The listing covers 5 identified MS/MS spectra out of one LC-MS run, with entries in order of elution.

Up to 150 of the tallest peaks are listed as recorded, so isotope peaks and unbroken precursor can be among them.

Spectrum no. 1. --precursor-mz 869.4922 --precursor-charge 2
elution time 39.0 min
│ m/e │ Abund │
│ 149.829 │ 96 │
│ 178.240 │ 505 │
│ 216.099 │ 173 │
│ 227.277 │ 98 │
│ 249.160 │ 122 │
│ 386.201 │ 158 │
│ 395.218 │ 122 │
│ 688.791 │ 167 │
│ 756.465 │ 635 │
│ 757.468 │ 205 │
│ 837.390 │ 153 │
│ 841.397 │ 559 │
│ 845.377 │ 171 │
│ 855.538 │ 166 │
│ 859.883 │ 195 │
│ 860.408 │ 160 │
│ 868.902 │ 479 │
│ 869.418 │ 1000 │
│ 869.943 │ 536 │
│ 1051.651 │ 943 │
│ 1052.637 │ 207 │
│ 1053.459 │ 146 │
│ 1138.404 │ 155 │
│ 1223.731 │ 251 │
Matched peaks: 216.099: b2; 386.201: b4; 756.465: y7; 757.468: y7 isotope; 855.538: y8; 1051.651: y10; 1223.731: y12
Matches:
1) NTVAETAPVVPISAQLK (confidence 0.90)
PTMs: none
Elemental formula: C77H132N20O25
Error: +1.5 ppm
Share of listed intensity explained: 34%
From protein: Uncharacterized protein (I4F81_005199, A0ACC3BY51)
Position in protein: 205-221

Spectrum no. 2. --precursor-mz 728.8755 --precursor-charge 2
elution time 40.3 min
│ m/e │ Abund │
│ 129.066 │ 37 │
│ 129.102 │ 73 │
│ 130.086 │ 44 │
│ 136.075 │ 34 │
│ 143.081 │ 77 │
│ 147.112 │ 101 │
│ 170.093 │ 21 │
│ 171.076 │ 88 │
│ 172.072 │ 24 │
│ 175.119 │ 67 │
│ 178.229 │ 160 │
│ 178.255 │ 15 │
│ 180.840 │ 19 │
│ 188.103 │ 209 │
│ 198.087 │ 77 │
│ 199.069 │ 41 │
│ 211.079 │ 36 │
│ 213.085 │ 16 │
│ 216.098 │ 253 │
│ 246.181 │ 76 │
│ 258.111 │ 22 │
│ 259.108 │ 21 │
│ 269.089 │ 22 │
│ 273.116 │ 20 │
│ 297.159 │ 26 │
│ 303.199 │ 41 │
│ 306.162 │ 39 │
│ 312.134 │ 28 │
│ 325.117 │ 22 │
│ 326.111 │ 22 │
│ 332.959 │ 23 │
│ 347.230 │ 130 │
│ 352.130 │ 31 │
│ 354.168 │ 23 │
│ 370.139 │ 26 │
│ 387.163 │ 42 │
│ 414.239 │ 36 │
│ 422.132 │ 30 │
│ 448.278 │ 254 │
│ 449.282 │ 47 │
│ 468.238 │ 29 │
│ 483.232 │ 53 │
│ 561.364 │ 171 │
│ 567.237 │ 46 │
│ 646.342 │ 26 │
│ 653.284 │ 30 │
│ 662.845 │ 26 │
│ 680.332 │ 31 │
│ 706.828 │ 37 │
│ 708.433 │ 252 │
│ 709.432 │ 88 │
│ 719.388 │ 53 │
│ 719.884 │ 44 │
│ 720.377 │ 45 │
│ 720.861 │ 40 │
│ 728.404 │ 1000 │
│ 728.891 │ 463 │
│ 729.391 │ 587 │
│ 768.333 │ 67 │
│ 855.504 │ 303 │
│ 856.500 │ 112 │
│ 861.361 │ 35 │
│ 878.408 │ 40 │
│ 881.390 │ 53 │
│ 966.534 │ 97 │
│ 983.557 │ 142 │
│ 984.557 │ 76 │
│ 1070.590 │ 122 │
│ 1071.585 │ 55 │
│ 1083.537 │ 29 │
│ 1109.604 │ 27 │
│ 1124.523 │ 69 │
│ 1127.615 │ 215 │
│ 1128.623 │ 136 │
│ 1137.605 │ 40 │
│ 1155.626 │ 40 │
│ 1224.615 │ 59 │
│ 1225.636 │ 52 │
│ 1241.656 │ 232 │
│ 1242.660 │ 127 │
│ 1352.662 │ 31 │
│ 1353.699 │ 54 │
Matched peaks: 129.102: y1-H2O; 130.086: y1-NH3; 147.112: y1; 172.072: internal NG; 188.103: a2; 198.087: b2-H2O; 199.069: b2-NH3; 216.098: b2; 246.181: y2; 312.134: b3-H2O; 347.230: y3; 370.139: b4-NH3; 387.163: b4; 448.278: y4; 449.282: y4 isotope; 561.364: y5; 662.845: y12-H2O++; 708.433: y6; 709.432: y6 isotope; 855.504: y7; 856.500: y7 isotope; 966.534: y8-NH3; 983.557: y8; 984.557: y8 isotope; 1070.590: y9; 1071.585: y9 isotope; 1109.604: y10-H2O; 1127.615: y10; 1128.623: y10 isotope; 1224.615: y11-NH3; 1241.656: y11; 1242.660: y11 isotope
Matches:
1) NTNGSQFFLTTVK (confidence 0.99)
PTMs: none
Elemental formula: C65H101N17O21
Error: +0.4 ppm
Share of listed intensity explained: 48%
From protein: Peptidyl-prolyl cis-trans isomerase (H9U2Q2)
Position in protein: 106-118

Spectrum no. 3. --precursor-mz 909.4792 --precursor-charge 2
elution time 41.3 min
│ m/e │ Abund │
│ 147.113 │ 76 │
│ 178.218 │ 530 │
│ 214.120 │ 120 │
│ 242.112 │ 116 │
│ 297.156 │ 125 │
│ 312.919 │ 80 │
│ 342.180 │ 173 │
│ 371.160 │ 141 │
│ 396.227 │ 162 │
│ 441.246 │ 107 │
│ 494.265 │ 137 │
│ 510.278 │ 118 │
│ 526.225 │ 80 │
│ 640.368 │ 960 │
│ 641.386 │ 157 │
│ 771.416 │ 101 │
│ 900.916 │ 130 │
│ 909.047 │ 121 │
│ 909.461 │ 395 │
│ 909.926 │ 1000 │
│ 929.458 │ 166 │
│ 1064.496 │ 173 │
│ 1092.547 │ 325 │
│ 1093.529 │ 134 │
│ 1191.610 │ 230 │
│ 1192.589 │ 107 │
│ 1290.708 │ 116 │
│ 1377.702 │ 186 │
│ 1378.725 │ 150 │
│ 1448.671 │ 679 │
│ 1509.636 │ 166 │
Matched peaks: 147.113: y1; 214.120: internal VN; 342.180: b4; 441.246: b5; 494.265: internal PPEAV; 510.278: b6-H2O; 640.368: y6; 771.416: y7; 929.458: y9; 1092.547: y10; 1191.610: y11; 1377.702: y13
Matches:
1) AGVNVSVVYGTMPPEAVK (confidence 0.90)
PTMs: none
Elemental formula: C81H132N20O25S
Error: +2.5 ppm
Share of listed intensity explained: 37%
From protein: Uncharacterized protein (I4F81_005084, A0ACC3BWU5)
Position in protein: 142-159

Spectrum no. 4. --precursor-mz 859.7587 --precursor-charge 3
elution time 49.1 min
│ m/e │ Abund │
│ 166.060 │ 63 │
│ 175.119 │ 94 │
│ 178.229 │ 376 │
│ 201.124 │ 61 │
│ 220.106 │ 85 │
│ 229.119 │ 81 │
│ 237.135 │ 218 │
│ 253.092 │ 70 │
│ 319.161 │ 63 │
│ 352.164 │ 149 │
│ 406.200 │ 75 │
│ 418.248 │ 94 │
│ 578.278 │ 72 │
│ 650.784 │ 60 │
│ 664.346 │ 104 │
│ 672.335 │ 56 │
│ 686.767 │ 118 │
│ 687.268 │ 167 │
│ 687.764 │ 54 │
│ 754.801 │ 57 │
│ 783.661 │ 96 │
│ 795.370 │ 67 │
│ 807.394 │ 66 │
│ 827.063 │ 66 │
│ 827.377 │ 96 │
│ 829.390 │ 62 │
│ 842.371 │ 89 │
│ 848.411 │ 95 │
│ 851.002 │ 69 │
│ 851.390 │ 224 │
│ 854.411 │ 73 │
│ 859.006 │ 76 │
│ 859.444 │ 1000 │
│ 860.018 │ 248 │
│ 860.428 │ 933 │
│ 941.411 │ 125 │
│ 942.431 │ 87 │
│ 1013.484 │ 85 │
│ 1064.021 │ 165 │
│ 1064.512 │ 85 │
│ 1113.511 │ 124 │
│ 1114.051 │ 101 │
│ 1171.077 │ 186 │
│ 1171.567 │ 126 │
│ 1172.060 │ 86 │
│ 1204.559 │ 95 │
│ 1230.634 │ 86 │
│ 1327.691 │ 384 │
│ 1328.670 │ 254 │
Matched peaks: 175.119: y1; 237.135: b2; 352.164: b3; 418.248: y4; 664.346: y13++; 1013.484: y19++; 1064.021: y20++; 1113.511: b10; 1171.077: y22++; 1230.634: y12; 1327.691: y13
Matches:
1) VHDVTAFLDDHPGGDEILLDATAR (confidence 0.90)
PTMs: none
Elemental formula: C112H173N31O39
Error: +1.4 ppm
Share of listed intensity explained: 23%
From protein: Uncharacterized protein (I4F81_012731, A0ACC3CJH5)
Position in protein: 32-55

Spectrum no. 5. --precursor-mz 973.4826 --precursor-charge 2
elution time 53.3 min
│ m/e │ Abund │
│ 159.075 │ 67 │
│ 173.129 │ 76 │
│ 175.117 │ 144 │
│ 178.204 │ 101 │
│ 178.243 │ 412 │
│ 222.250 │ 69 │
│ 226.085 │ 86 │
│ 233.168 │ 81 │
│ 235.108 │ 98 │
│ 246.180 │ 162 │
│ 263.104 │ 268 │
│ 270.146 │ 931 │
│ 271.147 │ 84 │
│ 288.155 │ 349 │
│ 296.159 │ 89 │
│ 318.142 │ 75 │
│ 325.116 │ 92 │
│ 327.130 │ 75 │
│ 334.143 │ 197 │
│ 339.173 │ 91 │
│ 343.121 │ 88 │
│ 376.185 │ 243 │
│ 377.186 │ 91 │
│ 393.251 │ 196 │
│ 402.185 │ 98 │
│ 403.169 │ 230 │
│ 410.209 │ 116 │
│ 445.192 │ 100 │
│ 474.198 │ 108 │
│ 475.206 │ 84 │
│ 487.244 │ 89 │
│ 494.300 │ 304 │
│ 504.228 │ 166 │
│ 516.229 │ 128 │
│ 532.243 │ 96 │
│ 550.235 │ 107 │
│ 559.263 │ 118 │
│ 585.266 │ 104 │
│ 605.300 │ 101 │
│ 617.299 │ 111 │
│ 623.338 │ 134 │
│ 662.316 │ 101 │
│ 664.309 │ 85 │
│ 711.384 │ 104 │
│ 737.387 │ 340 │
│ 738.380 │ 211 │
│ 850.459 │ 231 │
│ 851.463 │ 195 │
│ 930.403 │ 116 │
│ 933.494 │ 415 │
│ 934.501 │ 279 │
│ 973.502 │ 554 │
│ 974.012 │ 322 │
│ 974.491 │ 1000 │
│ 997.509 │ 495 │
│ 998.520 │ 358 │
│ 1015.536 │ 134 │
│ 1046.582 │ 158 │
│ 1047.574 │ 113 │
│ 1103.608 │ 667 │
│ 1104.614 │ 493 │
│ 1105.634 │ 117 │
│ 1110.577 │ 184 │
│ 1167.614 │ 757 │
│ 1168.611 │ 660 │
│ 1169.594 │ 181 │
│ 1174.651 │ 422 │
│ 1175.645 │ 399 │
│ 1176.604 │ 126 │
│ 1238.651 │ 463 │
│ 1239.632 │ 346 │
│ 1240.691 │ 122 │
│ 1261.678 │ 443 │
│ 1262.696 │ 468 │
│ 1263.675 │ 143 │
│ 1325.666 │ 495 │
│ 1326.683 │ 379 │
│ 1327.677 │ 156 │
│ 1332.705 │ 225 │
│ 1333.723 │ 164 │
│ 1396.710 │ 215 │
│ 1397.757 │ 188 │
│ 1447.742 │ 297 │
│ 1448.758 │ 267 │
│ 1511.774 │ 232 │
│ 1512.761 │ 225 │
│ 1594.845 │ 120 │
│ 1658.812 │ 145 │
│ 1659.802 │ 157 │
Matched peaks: 246.180: y2; 270.146: b3-H2O; 271.147: b3-H2O isotope; 288.155: b3; 376.185: internal IFD; 377.186: internal IFD isotope; 393.251: y3; 494.300: y4; 532.243: b5-H2O; 623.338: y5; 737.387: y6; 850.459: y7; 851.463: y7 isotope; 997.509: y8; 998.520: y8 isotope; 1046.582: y9-CH4SO; 1103.608: y10-CH4SO; 1104.614: y10-CH4SO isotope; 1110.577: y9; 1167.614: y10; 1168.611: y10 isotope; 1174.651: y11-CH4SO; 1175.645: y11-CH4SO isotope; 1238.651: y11; 1261.678: y12-CH4SO; 1325.666: y12; 1396.710: y13; 1447.742: y14-CH4SO; 1448.758: y14-CH4SO isotope; 1658.812: y15; 1659.802: y15 isotope
Matches:
1) SSIFDASAGIM[+15.9949]LNETFVK (confidence 0.99)
PTMs: oxidation on M11
Elemental formula: C86H136N20O29S
Error: +0.2 ppm
Share of listed intensity explained: 50%
From protein: Uncharacterized protein (I4F81_010536, A0ACC3CDJ6)
Position in protein: 291-308

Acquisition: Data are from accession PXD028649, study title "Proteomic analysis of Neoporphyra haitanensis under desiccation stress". The sample derives from Pyropia haitanensis. Freeze-dried thalli lysed in SDT buffer, acetone-precipitated, trypsin-digested, desalted; peptides fractionated and analysed by nano-LC (Easy-nLC 1200, PepMap C18) MS/MS on an Orbitrap Fusion Lumos; label-free quantification. Experimental condition: material: thalli; treatment: desiccation to 5% relative water content. Enzyme: trypsin. Data were collected with HCD fragmentation on Orbitrap Fusion Lumos.